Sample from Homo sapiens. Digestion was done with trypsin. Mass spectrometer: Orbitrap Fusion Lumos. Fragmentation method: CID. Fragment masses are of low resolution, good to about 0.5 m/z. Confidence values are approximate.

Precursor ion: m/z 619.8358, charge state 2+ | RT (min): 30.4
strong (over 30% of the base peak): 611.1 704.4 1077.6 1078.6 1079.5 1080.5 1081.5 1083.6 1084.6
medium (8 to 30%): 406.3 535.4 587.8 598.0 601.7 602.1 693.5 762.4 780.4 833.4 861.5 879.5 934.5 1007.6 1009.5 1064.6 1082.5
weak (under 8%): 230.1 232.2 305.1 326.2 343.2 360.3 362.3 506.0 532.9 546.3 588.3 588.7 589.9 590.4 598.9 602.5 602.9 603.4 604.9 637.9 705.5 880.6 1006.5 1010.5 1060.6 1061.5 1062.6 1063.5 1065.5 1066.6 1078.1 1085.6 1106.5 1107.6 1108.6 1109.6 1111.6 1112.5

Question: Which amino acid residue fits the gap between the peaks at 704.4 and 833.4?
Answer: Gap 129.0: glutamate (E), residue mass 129.0.

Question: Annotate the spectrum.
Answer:
232.2 → y2 +GR
360.3 → y3 +Q
230.1 → y4^2 +V
546.3 → y5 +S
704.4 → y7 +SA
833.4 → y8 +E
406.3 → b1 +[+304.2071]-T
535.4 → b2 +E
693.5 → b4 +SA
780.4 → b5 +S
879.5 → b6 +V
1007.6 → b7 +Q
1064.6 → b8 +G
343.2 → y3-17
762.4 → b5-18
861.5 → b6-18
611.1 → precursor-18^2
705.5 → y7 M+1
880.6 → b6 M+1
1065.5 → b8 M+1

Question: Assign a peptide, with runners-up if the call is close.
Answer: [+304.2071]-TESASVQGR, very high

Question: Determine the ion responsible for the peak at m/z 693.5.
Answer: The peak at m/z 693.5 comes from b4, that is, the first 4 residues (TESA), charge 1+.

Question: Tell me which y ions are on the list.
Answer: y2, y3, y4, y5, y7 and y8.